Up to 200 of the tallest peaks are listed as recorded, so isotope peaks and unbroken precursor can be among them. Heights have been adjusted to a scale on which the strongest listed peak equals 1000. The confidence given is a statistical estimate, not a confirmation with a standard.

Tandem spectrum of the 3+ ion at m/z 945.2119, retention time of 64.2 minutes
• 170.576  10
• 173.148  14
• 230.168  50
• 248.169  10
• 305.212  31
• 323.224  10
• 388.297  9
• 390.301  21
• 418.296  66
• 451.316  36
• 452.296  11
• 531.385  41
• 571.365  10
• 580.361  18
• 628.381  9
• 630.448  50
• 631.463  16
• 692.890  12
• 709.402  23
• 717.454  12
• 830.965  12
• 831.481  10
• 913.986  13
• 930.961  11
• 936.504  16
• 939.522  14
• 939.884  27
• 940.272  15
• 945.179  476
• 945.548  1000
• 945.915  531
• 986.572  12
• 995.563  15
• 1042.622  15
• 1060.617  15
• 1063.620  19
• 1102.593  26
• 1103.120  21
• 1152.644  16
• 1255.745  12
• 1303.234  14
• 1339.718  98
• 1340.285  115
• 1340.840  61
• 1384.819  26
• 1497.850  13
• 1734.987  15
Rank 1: (+304.21)-LLVSQGASIYIENK(+304.21)EEK(+304.21) [secure, 99%]
Modified residues: a TMTpro tag on the N-terminus, a TMTpro tag on K14 and a TMTpro tag on K17
Formula: C109[13C]21H216N24[15N]6O38
Calculated mass: 2832.6418 Da
Matched intensity: 15%
Bonds covered: 12 of 16
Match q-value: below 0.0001
Observed mass: 2832.614 Da
Order not fixed by the main ion series: S4-S8
Fragment annotation:
tag ion 305.212
a1 390.301
b1 418.296
y1 451.316
b2 531.385
y4²⁺ 571.365
y2 580.361
y5²⁺ 628.381
b3 630.448
y6²⁺ 692.890
y3 709.402
y8²⁺ 830.965
parent-NH3³⁺ 939.522
b8-H2O 1042.622
b8 1060.617
y14²⁺ 1102.593
y5 1255.745
y6 1384.819
y7 1497.850

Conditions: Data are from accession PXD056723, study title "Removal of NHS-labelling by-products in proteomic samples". The study's record names Homo sapiens and Bos taurus. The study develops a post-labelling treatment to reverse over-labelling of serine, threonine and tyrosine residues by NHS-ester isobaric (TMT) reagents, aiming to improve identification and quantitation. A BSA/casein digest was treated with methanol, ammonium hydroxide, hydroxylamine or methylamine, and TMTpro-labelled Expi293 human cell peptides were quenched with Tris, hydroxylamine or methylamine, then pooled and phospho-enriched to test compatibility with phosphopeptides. Recorded for this sample: strain: Expi293; material: cell line tryptic peptides; treatment: Tris quench. Protease for the digest: trypsin. Setup: Orbitrap Ascend, HCD.